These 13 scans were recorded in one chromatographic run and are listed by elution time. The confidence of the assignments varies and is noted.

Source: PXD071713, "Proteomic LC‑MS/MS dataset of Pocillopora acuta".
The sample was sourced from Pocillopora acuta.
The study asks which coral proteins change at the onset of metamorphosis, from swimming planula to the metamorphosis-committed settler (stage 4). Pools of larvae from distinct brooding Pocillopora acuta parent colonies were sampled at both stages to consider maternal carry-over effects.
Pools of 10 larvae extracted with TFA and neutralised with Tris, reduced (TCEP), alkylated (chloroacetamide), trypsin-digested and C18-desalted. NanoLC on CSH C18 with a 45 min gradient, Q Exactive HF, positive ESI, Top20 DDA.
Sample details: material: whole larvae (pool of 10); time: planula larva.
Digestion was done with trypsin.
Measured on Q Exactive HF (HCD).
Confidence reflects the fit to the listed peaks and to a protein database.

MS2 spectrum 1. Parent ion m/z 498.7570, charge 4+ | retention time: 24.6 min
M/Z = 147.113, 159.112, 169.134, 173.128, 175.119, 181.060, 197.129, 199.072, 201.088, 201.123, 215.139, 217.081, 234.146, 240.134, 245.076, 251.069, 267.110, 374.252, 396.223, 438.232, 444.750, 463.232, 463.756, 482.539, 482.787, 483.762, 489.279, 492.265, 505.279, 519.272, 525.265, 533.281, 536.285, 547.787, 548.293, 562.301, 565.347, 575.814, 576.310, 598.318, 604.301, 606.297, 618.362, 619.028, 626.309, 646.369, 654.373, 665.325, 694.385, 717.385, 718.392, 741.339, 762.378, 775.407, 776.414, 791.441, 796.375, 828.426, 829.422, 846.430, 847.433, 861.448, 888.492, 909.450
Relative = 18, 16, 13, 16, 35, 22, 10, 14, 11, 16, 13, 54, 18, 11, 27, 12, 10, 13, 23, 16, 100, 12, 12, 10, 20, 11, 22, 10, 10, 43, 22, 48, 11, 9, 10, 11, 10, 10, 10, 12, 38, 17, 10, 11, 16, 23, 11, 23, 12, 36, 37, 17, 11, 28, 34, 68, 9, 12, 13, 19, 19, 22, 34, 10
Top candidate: KLSDASGHLQITDTSGFSK, 45%; alternatively KISDASGHLQITDTSGFSK, 45%
I/L variants: identical fragment masses.
Assigned peaks, taking the likeliest candidate:
- 147.113: y1+
- 234.146: y2+
- 438.232: y4+
- 519.272: b10++
- 525.265: y5+
- 575.814: b11++
- 576.310: b11++ isotope
- 626.309: y6+
- 741.339: y7+
Further peaks fit a co-eluting peptide: TRFQIELDDAKR [z=3] - y1+ 175.119, y3+ 374.252, y4+ 489.279, b4+ 533.281, y5+ 604.301, b5+ 646.369, y6+ 717.385, b6+ 775.407, y7+ 846.430, b7+ 888.492

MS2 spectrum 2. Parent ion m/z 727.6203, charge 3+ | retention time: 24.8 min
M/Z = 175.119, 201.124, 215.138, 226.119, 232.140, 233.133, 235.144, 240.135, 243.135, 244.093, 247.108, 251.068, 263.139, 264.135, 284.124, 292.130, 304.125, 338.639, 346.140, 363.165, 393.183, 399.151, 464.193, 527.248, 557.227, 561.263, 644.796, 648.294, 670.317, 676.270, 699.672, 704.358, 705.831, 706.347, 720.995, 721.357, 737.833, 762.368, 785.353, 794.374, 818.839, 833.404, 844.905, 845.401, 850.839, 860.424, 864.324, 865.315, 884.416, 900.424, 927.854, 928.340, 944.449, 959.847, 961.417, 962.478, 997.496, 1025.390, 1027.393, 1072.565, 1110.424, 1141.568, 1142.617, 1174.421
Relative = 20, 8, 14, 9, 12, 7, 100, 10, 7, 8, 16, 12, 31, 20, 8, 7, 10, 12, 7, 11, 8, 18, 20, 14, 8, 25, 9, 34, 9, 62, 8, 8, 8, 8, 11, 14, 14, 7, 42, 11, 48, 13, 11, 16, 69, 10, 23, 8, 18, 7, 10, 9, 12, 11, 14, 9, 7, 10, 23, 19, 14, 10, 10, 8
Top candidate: YVCDPGEDKM[+15.9949]YGMPDCEGR, 90%
Protein match: P-type domain-containing protein (PMEA_00008508, A0AAU9WMZ0)
Assigned peaks:
- 175.119: y1+
- 232.140: y2+
- 235.144: a2+
- 263.139: b2+
- 284.124: int(PGE)
- 338.639: y6++
- 399.151: int(DPGE)
- 464.193: y4+
- 527.248: int(PGEDK)
- 676.270: y6+
- 818.839: y15-CH4SO++
- 850.839: y15++
- 927.854: y17-CH4SO++
- 959.847: y17++
- 1027.393: y9+
- 1174.421: y10+
Further peaks fit a co-eluting peptide: QYAQTLADM[+15.9949]GSLVHSPSSDR [z=3] - b2+ 292.130, b3+ 363.165, y5+ 561.263, y6+ 648.294, y7+ 785.353, y8+ 884.416

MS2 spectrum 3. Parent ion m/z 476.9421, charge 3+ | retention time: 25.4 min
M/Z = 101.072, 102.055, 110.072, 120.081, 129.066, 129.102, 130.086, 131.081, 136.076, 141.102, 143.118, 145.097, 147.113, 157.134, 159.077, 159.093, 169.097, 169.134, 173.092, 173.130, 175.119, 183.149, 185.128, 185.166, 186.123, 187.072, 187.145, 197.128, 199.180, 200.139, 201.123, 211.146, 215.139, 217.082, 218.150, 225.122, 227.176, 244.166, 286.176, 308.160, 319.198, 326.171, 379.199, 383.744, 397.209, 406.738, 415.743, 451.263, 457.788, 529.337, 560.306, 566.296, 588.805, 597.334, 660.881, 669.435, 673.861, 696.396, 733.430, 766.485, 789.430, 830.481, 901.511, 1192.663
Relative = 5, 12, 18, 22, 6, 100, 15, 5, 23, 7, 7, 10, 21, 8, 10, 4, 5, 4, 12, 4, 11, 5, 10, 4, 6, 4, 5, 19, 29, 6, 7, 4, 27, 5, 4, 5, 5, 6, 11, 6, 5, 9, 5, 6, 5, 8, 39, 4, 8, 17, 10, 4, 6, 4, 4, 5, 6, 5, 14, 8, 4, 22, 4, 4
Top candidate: EITALAPPTM[+15.9949]KIK, 90%
Modifications: oxidation on M10
Elemental formula: C64H113N15O19S
Theoretical neutral mass: 1427.8058 Da
Precursor error: -0.9 ppm
Assigned peaks:
- 102.055: a1+
- 129.102: y1-H2O+
- 130.086: y1-NH3+
- 147.113: y1+
- 215.139: a2+
- 225.122: b2-H2O+
- 286.176: int(ITA)
- 326.171: b3-H2O+
- 383.744: y7-CH4SO++
- 397.209: b4-H2O+
- 406.738: y7-H2O++
- 415.743: y7++
- 451.263: y8++
- 696.396: b7+
- 733.430: y6+
- 766.485: y7-CH4SO+
- 830.481: y7+
- 901.511: y8+

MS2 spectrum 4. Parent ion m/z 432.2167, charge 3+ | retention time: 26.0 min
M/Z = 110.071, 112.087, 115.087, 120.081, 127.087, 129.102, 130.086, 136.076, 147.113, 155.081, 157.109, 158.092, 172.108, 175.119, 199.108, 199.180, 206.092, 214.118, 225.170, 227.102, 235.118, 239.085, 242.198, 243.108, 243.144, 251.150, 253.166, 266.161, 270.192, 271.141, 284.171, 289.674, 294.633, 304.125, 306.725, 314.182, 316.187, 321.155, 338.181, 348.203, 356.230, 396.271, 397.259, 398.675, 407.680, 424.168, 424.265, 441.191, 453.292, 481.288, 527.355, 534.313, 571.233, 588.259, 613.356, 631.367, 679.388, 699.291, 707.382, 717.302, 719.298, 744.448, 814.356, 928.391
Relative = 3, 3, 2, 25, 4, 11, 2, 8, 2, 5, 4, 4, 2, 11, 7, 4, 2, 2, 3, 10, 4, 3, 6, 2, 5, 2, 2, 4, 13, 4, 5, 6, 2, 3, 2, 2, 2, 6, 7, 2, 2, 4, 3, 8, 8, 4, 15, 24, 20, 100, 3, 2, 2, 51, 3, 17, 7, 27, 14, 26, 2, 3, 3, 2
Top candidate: RIPGGPEFCYR, 90%
Protein match: Uncharacterized protein (pdam_00002946, A0A3M6U8U5)
Assigned peaks:
- 112.087: immonium R-NH3
- 120.081: immonium F
- 127.087: b2-NH3++
- 136.076: immonium Y
- 155.081: int(PG)
- 157.109: y1-H2O+
- 158.092: y1-NH3+
- 175.119: y1+
- 199.108: int(PE-CO)
- 227.102: int(PE)
- 242.198: a2+
- 253.166: b2-NH3+
- 270.192: b2+
- 289.674: b6++
- 294.633: y4++
- 321.155: y2-NH3+
- 338.181: y2+
- 396.271: a4+
- 398.675: y6-H2O++
- 407.680: y6++
- 424.168: y3-NH3+
- 424.265: b4+
- 441.191: y3+
- 453.292: a5+
- 481.288: b5+
- 571.233: y4-NH3+
- 588.259: y4+
- 679.388: a7+
- 699.291: y5-H2O+
- 707.382: b7+
- 717.302: y5+
- 814.356: y6+
- 928.391: y8+

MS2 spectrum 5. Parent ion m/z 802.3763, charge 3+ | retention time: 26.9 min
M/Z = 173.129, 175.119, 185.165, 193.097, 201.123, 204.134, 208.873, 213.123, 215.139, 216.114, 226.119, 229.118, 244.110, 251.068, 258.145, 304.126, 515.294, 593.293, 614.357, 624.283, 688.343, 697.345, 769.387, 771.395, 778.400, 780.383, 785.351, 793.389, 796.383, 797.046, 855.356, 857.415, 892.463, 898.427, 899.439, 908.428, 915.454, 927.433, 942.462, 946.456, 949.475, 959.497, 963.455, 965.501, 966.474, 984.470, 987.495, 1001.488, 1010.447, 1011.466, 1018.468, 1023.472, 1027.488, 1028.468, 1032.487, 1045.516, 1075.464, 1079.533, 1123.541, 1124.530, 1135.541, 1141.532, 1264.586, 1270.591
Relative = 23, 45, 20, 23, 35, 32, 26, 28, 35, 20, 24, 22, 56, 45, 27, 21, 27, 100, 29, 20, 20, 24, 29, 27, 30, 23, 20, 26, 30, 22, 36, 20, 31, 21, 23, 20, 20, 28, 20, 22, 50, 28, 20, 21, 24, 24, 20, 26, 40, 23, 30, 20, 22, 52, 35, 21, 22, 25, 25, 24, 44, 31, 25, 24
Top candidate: GWVNGHEFTIEGEGNGKPYEGK, 90%
Modifications: none
Elemental formula: C107H153N29O35
Theoretical neutral mass: 2404.1084 Da
Precursor error: -0.5 ppm
Assigned peaks:
- 204.134: y2+
- 216.114: a2+
- 244.110: b2+
- 593.293: y5+
- 624.283: y12-NH3++
- 778.400: y7+
- 796.383: parent-H2O+++
- 892.463: y8+
- 946.456: y17++
- 949.475: y9+
- 1010.447: b9-H2O+
- 1023.472: y19-NH3++
- 1028.468: b9+
- 1123.541: b10-H2O+
- 1124.530: b10-NH3+
- 1135.541: y11+
- 1141.532: b10+
- 1264.586: y12+
- 1270.591: b11+

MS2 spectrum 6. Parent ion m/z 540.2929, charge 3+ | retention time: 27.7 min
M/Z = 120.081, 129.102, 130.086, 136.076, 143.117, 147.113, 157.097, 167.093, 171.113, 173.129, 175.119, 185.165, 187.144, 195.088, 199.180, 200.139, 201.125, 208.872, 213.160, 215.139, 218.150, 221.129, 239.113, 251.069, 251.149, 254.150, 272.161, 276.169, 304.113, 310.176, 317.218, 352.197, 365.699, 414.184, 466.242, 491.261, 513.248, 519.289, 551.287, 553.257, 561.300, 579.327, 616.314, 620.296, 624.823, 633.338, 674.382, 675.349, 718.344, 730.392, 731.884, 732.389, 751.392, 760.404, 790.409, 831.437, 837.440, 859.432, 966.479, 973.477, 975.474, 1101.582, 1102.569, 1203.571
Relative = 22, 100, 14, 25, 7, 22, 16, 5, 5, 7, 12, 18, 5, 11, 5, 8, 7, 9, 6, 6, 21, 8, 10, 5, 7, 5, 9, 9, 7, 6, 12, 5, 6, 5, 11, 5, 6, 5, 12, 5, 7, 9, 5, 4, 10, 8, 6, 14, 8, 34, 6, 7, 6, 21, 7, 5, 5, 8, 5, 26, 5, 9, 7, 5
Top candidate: VGLTFKNEPNCVVAK, 90%
Protein match: protein disulfide-isomerase (pdam_00007731, A0A3M6V013)
Assigned peaks:
- 120.081: immonium F
- 129.102: a2+
- 130.086: y1-NH3+
- 143.117: int(GL-CO)
- 147.113: y1+
- 157.097: b2+
- 171.113: int(GL)
- 187.144: int(LT-CO)
- 200.139: y2-H2O+
- 201.125: y2-NH3+
- 215.139: int(LT)
- 218.150: y2+
- 254.150: int(GLT-H2O)
- 272.161: int(GLT)
- 276.169: int(FK)
- 317.218: y3+
- 365.699: y7++
- 491.261: int(TFKN)
- 513.248: int(PNCVV)
- 551.287: y10++
- 616.314: y6-NH3+
- 624.823: y11++
- 633.338: y6+
- 675.349: y12++
- 730.392: y7+
- 731.884: y13++
- 732.389: y13++ isotope
- 751.392: y14-H2O++
- 760.404: y14++
- 859.432: y8+
- 973.477: y9+
- 1101.582: y10+
- 1203.571: b11+

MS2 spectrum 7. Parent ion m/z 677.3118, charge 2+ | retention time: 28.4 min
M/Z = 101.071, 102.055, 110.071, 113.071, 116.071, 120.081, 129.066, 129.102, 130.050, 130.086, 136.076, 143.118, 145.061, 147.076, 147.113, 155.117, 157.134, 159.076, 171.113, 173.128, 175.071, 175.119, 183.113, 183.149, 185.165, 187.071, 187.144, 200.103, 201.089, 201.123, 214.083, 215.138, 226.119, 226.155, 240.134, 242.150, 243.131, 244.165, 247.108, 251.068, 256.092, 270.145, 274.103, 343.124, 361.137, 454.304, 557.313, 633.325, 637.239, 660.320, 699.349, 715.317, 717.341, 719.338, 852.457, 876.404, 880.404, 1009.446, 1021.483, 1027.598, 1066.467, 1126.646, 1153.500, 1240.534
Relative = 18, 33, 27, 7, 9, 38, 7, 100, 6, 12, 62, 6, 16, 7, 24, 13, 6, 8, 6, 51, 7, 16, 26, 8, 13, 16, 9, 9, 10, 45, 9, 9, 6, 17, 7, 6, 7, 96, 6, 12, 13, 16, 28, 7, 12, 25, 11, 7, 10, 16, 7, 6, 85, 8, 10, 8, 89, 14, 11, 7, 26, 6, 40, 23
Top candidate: LSSGEYGCCPLPK, 90%
Protein match: Granulins domain-containing protein (PMEA_00012568, A0AAU9WWD3)
Assigned peaks:
- 102.055: immonium E
- 129.102: y1-H2O+
- 130.086: y1-NH3+
- 136.076: immonium Y
- 145.061: int(SG)
- 147.076: int(SS-CO)
- 147.113: y1+
- 159.076: int(GE-CO)
- 173.128: a2+
- 175.071: int(SS)
- 183.113: b2-H2O+
- 187.071: int(GE)
- 201.123: b2+
- 226.155: y2-H2O+
- 244.165: y2+
- 256.092: int(SGE-H2O)
- 270.145: b3-H2O+
- 274.103: int(SGE)
- 361.137: int(SSGE)
- 454.304: y4+
- 557.313: y5+
- 660.320: y6+
- 717.341: y7+
- 880.404: y8+
- 1009.446: y9+
- 1066.467: y10+
- 1153.500: y11+
- 1240.534: y12+

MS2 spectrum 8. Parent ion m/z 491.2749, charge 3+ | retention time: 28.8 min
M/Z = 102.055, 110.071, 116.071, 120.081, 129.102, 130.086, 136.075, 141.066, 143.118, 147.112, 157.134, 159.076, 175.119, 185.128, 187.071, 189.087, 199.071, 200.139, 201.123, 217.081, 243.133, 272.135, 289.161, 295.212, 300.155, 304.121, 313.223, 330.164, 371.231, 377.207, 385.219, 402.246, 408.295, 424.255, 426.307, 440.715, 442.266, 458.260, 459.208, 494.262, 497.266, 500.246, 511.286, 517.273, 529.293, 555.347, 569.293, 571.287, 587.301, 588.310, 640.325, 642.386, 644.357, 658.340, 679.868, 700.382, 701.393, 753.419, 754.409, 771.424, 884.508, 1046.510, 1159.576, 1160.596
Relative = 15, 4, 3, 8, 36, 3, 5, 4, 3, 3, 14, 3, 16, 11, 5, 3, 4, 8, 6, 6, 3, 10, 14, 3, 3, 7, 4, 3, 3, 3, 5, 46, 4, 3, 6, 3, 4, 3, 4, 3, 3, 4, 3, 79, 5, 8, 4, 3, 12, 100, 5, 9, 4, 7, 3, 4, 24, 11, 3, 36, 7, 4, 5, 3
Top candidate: LAKLESELADINR, 99%
Modifications: none
Elemental formula: C63H110N18O22
Theoretical neutral mass: 1470.8042 Da
Precursor error: -0.9 ppm
Protein match: Uncharacterized protein (pdam_00001018, A0A3M6T619)
Assigned peaks:
- 102.055: immonium E
- 157.134: a2+
- 159.076: int(AD-CO)
- 175.119: y1+
- 185.128: b2+
- 187.071: int(AD)
- 189.087: int(ES-CO)
- 199.071: int(ES-H2O)
- 200.139: int(AK)
- 217.081: int(ES)
- 243.133: int(LE)
- 272.135: y2-NH3+
- 289.161: y2+
- 295.212: b3-H2O+
- 300.155: int(LAD)
- 313.223: b3+
- 330.164: int(LES)
- 371.231: int(KLE)
- 377.207: b7-H2O++
- 385.219: y3-NH3+
- 402.246: y3+
- 408.295: b4-H2O+
- 426.307: b4+
- 442.266: int(AKLE)
- 458.260: int(KLES)
- 459.208: int(LESE)
- 500.246: y4-NH3+
- 517.273: y4+
- 555.347: b5+
- 571.287: y5-NH3+
- 588.310: y5+
- 642.386: b6+
- 679.868: y12++
- 701.393: y6+
- 753.419: b7-H2O+
- 771.424: b7+
- 884.508: b8+
- 1046.510: y9+

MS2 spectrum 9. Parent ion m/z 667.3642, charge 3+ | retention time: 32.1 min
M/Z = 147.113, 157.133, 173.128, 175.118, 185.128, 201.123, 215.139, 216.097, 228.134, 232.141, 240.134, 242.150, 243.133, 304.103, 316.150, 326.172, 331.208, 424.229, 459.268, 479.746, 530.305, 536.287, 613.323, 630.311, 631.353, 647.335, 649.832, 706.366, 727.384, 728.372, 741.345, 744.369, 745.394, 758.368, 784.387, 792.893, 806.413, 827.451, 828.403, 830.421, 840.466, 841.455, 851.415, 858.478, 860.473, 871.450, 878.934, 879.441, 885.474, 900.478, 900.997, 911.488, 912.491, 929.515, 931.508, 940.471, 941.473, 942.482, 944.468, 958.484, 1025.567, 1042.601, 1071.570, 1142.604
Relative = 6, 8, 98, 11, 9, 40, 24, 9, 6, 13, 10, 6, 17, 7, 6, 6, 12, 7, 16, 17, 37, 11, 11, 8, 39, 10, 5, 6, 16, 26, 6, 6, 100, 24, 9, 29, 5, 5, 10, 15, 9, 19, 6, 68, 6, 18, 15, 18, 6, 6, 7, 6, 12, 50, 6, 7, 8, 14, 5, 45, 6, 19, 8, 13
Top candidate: TVDGKTDLQLALNTAQVGR, 99%
Modifications: none
Elemental formula: C84H146N26O30
Theoretical neutral mass: 1999.0698 Da
Precursor error: +0.5 ppm
Protein match: Protein DD3-3 (pdam_00003549, A0A3M6V6G1)
Assigned peaks:
- 157.133: int(LA-CO)
- 173.128: a2+
- 175.118: y1+
- 185.128: int(LA)
- 201.123: b2+
- 216.097: int(NT)
- 228.134: int(LN)
- 232.141: y2+
- 242.150: int(LQ)
- 316.150: b3+
- 331.208: y3+
- 459.268: y4+
- 479.746: b9++
- 530.305: y5+
- 536.287: b10++
- 631.353: y6+
- 727.384: y7-H2O+
- 728.372: y7-NH3+
- 745.394: y7+
- 830.421: b8+
- 840.466: y8-H2O+
- 841.455: y8-NH3+
- 858.478: y8+
- 900.478: y17++
- 912.491: y9-NH3+
- 929.515: y9+
- 940.471: b9-H2O+
- 941.473: b9-H2O+ isotope
- 958.484: b9+
- 1025.567: y10-NH3+
- 1042.601: y10+
- 1071.570: b10+
- 1142.604: b11+

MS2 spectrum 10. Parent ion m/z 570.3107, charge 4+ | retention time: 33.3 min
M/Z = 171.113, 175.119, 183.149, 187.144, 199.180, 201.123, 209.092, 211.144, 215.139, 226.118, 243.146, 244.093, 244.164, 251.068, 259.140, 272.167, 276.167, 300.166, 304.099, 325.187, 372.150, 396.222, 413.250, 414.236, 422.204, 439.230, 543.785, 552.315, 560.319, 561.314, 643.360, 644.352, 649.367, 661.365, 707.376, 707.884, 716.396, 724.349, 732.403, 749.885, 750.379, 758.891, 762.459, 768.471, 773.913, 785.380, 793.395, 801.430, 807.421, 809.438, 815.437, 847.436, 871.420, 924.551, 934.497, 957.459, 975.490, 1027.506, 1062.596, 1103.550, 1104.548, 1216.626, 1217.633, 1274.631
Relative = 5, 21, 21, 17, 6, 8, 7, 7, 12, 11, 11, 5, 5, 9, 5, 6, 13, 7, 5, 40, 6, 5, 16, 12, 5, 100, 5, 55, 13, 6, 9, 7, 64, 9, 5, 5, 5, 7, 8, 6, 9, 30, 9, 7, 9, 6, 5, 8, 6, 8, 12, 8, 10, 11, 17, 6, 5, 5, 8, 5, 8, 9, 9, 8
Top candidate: NKGLFTADQQLKGDLPIYTR, 99%
Modifications: none
Elemental formula: C102H164N28O31
Theoretical neutral mass: 2277.2117 Da
Precursor error: +0.9 ppm
Assigned peaks:
- 171.113: int(GL)
- 175.119: y1+
- 183.149: int(LP-CO)
- 211.144: int(LP)
- 226.118: b2-NH3+
- 243.146: b2+
- 244.093: int(DQ)
- 259.140: y2-NH3+
- 272.167: a3+
- 276.167: y2+
- 300.166: b3+
- 325.187: y5++
- 372.150: int(DQQ)
- 396.222: b4-NH3+
- 413.250: b4+
- 414.236: int(LKGD)
- 422.204: y3-NH3+
- 439.230: y3+
- 552.315: y4+
- 560.319: b5+
- 643.360: b6-H2O+
- 649.367: y5+
- 661.365: b6+
- 707.884: y12-NH3++
- 716.396: y12++
- 732.403: b7+
- 749.885: b14-H2O++
- 750.379: b14-NH3++
- 758.891: b14++
- 762.459: y6+
- 773.913: y13++
- 809.438: y14++
- 815.437: b15++
- 847.436: b8+
- 934.497: y8+
- 975.490: b9+
- 1062.596: y9+
- 1103.550: b10+
- 1216.626: b11+
- 1217.633: b11+ isotope

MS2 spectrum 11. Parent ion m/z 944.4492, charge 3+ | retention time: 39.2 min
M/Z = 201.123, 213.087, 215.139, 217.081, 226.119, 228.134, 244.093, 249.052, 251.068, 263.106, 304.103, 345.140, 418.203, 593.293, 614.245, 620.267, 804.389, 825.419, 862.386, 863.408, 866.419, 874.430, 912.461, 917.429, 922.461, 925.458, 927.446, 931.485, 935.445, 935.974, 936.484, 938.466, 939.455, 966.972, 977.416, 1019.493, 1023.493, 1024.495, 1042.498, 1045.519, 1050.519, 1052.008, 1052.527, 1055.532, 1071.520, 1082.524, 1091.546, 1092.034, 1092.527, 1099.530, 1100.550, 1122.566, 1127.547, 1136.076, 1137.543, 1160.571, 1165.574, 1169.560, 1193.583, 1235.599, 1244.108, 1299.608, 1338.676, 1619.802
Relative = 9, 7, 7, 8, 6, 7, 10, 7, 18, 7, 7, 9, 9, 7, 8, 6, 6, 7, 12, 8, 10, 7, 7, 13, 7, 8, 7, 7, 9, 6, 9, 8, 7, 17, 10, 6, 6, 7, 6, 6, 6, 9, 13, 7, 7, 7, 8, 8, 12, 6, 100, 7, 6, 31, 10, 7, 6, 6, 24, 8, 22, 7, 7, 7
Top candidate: TDQTDAPGIVSSLRGQIDDLESDNER, 99%
Modifications: none
Elemental formula: C114H187N35O49
Theoretical neutral mass: 2830.3217 Da
Precursor error: +1.4 ppm
Protein match: Uncharacterized protein (pdam_00001018, A0A3M6T619)
Assigned peaks:
- 201.123: int(SL)
- 217.081: b2+
- 226.119: int(APG)
- 244.093: int(DQ)
- 345.140: b3+
- 418.203: y3+
- 614.245: b6-H2O+
- 620.267: y5+
- 862.386: y7+
- 917.429: y16++
- 966.972: y17++
- 977.416: y8+
- 1023.493: y18++
- 1052.008: y19++
- 1091.546: y20-H2O++
- 1092.034: y20-NH3++
- 1092.527: y20-NH3++ isotope
- 1100.550: y20++
- 1127.547: y21-NH3++
- 1136.076: y21++
- 1193.583: y22++
- 1235.599: y23-NH3++
- 1244.108: y23++
- 1299.608: y24-NH3++

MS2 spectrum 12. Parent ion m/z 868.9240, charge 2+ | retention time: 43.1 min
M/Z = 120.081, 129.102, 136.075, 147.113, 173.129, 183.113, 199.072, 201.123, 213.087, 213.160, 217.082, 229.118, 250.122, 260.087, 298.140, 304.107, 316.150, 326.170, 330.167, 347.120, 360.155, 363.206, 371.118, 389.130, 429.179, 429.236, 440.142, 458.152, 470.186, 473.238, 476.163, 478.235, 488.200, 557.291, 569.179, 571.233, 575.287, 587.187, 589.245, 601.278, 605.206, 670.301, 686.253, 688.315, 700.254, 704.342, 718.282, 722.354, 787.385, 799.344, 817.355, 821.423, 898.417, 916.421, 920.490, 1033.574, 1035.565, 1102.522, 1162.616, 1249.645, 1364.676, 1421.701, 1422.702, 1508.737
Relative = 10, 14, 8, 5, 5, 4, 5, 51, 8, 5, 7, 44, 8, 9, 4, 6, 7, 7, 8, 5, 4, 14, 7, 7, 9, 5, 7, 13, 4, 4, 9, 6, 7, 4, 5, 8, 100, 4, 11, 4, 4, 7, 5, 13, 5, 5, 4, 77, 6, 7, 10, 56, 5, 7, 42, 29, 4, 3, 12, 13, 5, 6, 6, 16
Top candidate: VESGDSELVVFPDLCK, 90%
Protein match: CUB and zona pellucida-like domain-containing protein 1 (PMEA_00024742, A0AAU9XKK1)
Assigned peaks:
- 120.081: immonium F
- 129.102: y1-H2O+
- 147.113: y1+
- 199.072: int(ES-H2O)
- 201.123: a2+
- 213.087: int(PD)
- 213.160: int(LV)
- 217.082: int(ES)
- 229.118: b2+
- 250.122: y2+
- 260.087: int(SGD)
- 298.140: b3-H2O+
- 316.150: b3+
- 326.170: int(PDL)
- 330.167: int(SEL)
- 347.120: int(SGDS)
- 360.155: int(FPD)
- 363.206: y3+
- 389.130: int(ESGD)
- 429.179: int(PDLC)
- 429.236: int(SELV)
- 470.186: b5-H2O+
- 473.238: int(FPDL)
- 478.235: y4+
- 488.200: b5+
- 575.287: y5+
- 704.342: y6-H2O+
- 722.354: y6+
- 799.344: b8-H2O+
- 817.355: b8+
- 821.423: y7+
- 898.417: b9-H2O+
- 916.421: b9+
- 920.490: y8+
- 1033.574: y9+
- 1162.616: y10+
- 1249.645: y11+
- 1364.676: y12+
- 1421.701: y13+
- 1422.702: y13+ isotope
- 1508.737: y14+

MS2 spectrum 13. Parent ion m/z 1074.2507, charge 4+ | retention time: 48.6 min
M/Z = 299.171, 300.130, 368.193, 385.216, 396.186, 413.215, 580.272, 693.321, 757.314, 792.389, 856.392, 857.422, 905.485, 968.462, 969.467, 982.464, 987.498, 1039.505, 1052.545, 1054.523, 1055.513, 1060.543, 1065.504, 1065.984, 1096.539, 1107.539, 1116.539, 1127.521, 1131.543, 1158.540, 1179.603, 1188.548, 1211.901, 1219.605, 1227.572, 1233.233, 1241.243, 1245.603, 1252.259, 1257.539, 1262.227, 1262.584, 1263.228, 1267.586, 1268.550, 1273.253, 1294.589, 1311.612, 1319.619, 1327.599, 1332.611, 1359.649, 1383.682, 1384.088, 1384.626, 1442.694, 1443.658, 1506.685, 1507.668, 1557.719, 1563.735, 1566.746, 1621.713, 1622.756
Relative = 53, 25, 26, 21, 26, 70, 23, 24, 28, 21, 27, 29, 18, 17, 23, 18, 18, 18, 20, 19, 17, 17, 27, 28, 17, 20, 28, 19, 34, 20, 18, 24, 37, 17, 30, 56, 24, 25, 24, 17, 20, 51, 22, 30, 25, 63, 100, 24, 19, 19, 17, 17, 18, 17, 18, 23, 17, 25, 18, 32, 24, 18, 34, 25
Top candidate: LGQNPSPSELEDLIRDVDADNSGHIDFNEFLVM[+15.9949]M[+15.9949]SQTK, 90%
Modifications: oxidation on M33 and oxidation on M34
Elemental formula: C182H285N49O67S2
Theoretical neutral mass: 4292.9842 Da
Precursor error: -2.4 ppm
Assigned peaks:
- 299.171: b3+
- 300.130: int(GQN)
- 385.216: a4+
- 396.186: b4-NH3+
- 413.215: b4+
- 580.272: b6-NH3+
- 693.321: y6-CH4SO+
- 757.314: y6+
- 792.389: y7-CH4SO+
- 856.392: y7+
- 969.467: y8+
- 1052.545: y9-CH4SO+
- 1065.504: y18++
- 1116.539: y9+
- 1131.543: b21-NH3++
- 1158.540: y20++
- 1227.572: y10-H2O+
- 1233.233: y32+++
- 1245.603: y10+
- 1262.227: y33+++
- 1267.586: b12+
- 1294.589: y34+++
- 1332.611: y35+++
- 1359.649: y11+
- 1442.694: y12-CH4SO+
- 1506.685: y12+
- 1557.719: y13-CH4SO+
- 1621.713: y13+